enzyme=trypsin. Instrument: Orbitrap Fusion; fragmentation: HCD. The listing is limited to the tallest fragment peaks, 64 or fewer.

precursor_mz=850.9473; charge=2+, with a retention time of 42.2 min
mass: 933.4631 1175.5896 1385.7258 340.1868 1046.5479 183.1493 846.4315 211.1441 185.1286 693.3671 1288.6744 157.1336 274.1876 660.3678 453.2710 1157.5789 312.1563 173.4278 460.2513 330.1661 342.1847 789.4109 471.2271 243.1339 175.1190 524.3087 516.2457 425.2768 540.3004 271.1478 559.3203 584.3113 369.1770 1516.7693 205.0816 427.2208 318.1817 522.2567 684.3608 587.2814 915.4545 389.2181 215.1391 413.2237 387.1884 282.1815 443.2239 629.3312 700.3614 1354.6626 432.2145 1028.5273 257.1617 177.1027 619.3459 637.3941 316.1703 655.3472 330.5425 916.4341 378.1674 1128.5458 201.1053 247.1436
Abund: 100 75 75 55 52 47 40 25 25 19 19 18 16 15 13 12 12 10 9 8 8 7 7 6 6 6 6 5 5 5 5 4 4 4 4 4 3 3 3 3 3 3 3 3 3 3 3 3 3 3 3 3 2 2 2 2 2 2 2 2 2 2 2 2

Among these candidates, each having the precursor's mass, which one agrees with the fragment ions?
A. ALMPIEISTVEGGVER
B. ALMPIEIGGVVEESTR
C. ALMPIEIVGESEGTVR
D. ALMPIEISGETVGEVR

Select D (ALMPIEISGETVGEVR).

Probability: 99%
Explained peaks: 175.1190 y1, 274.1876 y2, 460.2513 y4, 559.3203 y5, 660.3678 y6, 789.4109 y7, 846.4315 y8, 933.4631 y9, 1046.5479 y10, 1175.5896 y11, 1288.6744 y12, 1385.7258 y13, 693.3671 y13(2+), 1516.7693 y14, 185.1286 b2, 316.1703 b3, 413.2237 b4, 655.3472 b6, 257.1617 y2-NH3, 443.2239 y4-NH3, 915.4545 y9-H2O, 916.4341 y9-NH3, 1157.5789 y11-H2O, 684.3608 y13-H2O(2+), 157.1336 a2, 183.1493 int PI-CO, 211.1441 int PI, 215.1391 int IE-CO, 243.1339 int IE, 312.1563 int EIS-H2O, 330.1661 int EIS, 340.1868 int PIE, 342.1847 int LMP, 387.1884 int EISG, 453.2710 int PIEI, 471.2271 int MPIE, 540.3004 int PIEIS